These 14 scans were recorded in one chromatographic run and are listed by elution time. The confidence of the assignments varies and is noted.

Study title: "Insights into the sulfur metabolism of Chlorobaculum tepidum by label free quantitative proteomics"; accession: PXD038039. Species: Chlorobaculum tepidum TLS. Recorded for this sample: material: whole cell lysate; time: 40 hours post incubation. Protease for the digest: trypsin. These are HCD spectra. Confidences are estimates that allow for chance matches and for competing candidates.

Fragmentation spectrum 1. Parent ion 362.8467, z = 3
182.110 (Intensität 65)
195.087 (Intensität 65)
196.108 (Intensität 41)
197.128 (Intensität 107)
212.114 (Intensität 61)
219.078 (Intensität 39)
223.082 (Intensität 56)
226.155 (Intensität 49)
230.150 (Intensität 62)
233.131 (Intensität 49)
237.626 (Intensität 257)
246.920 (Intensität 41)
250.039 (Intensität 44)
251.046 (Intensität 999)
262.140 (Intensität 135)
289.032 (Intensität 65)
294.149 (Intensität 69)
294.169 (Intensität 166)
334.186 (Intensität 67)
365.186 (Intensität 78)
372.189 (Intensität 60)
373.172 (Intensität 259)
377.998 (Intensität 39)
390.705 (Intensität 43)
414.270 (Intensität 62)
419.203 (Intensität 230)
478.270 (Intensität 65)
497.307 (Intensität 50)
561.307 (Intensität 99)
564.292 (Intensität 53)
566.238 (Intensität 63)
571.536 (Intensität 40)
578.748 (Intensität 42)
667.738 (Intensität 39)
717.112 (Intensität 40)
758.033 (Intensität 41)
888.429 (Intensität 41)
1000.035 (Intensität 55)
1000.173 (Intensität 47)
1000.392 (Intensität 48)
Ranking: unassigned

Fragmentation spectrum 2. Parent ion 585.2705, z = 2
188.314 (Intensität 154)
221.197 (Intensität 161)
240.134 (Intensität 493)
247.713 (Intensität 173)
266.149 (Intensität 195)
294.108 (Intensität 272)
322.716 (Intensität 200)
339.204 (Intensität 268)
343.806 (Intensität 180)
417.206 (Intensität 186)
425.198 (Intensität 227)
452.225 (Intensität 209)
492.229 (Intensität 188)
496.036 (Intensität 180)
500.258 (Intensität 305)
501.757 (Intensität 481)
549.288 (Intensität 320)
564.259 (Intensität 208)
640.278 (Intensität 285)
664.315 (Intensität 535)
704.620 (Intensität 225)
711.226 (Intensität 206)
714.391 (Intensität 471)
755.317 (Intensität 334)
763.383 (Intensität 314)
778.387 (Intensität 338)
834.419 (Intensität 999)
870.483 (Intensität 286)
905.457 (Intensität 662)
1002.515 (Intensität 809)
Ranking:
#1 M[+15.9949]TSGLDRAM[+15.9949]R (prob. 0.30)
#2 another sequence or form (prob. 0.70)
Fragment matches:
- y7+, 834.42
- y5+, 664.32
- y4+, 549.29
- y8-H2O++, 452.23

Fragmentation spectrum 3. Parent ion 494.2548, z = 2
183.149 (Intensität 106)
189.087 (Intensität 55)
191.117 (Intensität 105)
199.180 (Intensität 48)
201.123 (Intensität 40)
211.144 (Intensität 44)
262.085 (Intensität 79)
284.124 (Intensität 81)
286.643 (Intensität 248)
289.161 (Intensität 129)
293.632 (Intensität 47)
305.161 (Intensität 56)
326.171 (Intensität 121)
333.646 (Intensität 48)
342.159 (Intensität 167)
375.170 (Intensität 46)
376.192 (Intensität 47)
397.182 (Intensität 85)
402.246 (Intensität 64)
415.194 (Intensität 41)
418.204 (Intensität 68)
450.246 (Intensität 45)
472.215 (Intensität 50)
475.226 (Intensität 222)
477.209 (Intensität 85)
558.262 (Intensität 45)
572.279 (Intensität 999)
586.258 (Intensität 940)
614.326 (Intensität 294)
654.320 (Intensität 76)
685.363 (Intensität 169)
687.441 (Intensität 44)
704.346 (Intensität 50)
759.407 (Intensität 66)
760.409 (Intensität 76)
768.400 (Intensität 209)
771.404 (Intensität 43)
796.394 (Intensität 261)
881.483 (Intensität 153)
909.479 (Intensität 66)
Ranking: unknown
Part of the spectrum fits: GREENPLLPGEGGR [z=3] - y3+ 289.16, y4+ 418.20, b4+ 472.22, y5+ 475.23, y6+ 572.28, b5+ 586.26, y7+ 685.36, b7+ 796.39, b8+ 909.48

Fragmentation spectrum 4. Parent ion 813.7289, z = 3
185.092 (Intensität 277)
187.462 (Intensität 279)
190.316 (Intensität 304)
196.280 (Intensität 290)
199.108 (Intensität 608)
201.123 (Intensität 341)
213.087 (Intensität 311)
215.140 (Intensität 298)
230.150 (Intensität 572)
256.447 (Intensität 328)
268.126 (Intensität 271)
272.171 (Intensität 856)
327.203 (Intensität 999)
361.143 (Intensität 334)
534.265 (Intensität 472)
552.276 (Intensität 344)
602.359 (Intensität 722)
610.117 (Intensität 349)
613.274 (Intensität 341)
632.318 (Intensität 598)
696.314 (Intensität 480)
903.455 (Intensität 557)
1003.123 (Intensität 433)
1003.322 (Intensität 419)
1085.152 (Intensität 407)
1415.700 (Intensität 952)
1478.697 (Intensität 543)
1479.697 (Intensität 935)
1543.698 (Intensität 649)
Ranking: none found

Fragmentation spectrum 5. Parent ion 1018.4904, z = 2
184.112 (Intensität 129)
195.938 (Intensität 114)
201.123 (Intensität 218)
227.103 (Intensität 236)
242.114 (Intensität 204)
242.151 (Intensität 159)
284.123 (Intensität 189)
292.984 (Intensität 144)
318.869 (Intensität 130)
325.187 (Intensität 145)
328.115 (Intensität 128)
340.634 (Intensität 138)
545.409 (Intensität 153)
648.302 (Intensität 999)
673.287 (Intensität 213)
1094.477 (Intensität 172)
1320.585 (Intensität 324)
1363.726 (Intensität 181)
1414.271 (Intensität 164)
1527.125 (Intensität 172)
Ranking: no peptide assigned

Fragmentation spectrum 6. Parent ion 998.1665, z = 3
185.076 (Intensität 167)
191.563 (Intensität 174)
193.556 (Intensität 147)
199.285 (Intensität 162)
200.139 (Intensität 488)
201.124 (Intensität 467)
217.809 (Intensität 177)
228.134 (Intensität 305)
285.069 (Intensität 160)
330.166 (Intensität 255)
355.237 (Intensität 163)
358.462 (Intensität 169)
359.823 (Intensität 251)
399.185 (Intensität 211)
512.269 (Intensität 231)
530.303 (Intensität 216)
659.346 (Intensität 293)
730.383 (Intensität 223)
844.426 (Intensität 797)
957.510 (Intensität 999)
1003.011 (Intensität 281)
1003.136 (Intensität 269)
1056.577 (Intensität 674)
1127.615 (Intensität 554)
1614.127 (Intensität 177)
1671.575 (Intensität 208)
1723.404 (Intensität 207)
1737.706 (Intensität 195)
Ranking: no reliable match

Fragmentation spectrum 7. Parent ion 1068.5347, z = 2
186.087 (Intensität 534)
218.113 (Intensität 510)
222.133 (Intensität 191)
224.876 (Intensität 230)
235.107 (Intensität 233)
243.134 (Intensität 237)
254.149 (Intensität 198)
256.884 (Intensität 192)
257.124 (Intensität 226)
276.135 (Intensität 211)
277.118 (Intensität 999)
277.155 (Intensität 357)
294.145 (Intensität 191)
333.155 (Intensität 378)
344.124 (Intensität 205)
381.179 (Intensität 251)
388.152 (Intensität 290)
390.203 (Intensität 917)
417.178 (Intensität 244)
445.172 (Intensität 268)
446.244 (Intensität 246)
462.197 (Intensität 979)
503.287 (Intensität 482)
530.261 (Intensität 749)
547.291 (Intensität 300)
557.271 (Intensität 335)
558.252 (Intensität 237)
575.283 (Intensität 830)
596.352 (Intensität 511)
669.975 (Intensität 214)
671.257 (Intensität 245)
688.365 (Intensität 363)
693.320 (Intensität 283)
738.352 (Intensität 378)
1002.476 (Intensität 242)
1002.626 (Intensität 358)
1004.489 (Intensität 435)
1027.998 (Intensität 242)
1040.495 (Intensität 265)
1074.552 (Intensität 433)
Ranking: no peptide assigned

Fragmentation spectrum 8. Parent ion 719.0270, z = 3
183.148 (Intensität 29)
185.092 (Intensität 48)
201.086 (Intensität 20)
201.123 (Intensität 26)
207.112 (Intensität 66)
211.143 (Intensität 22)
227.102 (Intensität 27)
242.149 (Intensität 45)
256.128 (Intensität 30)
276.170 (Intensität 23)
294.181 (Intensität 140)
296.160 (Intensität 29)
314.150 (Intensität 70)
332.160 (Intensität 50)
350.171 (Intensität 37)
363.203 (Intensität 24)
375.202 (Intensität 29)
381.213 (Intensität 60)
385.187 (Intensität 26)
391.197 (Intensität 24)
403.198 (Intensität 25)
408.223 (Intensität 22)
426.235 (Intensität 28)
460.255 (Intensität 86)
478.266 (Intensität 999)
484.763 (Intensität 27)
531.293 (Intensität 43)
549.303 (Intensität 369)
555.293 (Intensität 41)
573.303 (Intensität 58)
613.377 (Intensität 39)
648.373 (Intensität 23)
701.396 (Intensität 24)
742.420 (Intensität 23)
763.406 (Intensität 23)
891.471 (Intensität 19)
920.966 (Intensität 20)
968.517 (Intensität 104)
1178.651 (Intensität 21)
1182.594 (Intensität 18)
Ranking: no confident match

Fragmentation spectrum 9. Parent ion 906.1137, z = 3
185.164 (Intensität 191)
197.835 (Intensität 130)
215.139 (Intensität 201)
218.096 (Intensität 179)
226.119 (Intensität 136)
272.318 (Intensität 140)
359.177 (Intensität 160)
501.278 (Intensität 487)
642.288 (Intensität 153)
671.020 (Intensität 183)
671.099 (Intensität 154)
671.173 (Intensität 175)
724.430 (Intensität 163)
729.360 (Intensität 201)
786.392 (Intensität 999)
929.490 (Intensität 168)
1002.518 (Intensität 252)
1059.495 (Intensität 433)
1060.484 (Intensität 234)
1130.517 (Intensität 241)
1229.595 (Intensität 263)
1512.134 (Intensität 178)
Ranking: unidentified

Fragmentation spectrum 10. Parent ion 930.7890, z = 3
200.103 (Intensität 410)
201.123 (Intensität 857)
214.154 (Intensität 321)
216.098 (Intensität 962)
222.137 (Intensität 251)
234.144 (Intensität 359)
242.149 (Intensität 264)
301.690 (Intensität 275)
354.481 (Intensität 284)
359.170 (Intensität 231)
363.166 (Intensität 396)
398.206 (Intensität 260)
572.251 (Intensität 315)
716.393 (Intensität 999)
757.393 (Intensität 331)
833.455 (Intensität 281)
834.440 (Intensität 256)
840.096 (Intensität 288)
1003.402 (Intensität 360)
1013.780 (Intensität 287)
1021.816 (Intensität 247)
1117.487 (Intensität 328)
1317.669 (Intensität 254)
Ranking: no confident match

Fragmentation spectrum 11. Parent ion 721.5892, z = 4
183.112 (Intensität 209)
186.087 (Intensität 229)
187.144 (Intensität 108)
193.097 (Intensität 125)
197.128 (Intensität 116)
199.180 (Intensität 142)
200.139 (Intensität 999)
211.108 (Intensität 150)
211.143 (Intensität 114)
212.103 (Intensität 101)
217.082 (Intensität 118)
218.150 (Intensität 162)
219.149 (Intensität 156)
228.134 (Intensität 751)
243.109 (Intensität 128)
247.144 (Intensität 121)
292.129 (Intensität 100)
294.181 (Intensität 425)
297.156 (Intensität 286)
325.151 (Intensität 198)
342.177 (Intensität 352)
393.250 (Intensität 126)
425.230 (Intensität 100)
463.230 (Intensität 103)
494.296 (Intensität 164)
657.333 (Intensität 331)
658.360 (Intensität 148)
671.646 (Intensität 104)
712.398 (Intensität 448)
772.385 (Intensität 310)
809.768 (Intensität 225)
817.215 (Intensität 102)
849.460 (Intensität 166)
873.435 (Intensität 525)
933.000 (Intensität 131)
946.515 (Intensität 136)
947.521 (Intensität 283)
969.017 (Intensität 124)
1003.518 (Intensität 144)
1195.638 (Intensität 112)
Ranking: not identified

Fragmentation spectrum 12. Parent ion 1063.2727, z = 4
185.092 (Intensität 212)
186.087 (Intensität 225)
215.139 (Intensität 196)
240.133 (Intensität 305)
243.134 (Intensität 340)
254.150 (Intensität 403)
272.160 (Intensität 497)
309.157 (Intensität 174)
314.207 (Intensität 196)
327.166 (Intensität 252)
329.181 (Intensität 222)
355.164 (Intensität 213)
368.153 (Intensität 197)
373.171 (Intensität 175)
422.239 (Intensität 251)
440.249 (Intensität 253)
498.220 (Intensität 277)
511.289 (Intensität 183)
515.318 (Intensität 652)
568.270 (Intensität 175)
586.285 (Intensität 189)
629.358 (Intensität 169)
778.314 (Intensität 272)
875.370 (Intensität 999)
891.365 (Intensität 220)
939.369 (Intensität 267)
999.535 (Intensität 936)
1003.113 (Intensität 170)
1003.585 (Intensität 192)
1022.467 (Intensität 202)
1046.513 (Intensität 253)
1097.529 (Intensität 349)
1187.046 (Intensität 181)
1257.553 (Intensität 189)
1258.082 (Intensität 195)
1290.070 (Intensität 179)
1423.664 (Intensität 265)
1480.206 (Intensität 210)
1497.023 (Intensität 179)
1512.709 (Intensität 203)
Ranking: no peptide assigned

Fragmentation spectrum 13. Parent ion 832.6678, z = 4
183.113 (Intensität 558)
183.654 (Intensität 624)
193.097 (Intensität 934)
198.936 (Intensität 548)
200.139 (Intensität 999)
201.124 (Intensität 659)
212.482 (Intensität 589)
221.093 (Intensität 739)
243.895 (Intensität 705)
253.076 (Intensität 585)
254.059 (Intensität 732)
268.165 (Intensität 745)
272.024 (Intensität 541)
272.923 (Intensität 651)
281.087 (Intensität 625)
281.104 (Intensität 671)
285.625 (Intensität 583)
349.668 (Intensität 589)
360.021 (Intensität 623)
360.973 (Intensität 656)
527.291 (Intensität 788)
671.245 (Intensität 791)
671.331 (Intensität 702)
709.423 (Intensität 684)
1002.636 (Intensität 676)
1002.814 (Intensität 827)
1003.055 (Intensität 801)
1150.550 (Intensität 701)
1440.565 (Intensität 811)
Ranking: unidentified

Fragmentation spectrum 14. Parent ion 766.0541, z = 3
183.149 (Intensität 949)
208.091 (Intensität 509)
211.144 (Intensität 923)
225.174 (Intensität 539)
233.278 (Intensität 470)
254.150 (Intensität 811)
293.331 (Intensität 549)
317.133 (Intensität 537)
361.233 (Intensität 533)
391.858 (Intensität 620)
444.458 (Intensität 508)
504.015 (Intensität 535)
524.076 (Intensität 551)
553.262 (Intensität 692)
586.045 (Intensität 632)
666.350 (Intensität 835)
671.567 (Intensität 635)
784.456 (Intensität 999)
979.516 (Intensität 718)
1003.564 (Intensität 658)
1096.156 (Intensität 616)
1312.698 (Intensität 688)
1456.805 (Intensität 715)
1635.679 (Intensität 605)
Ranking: none found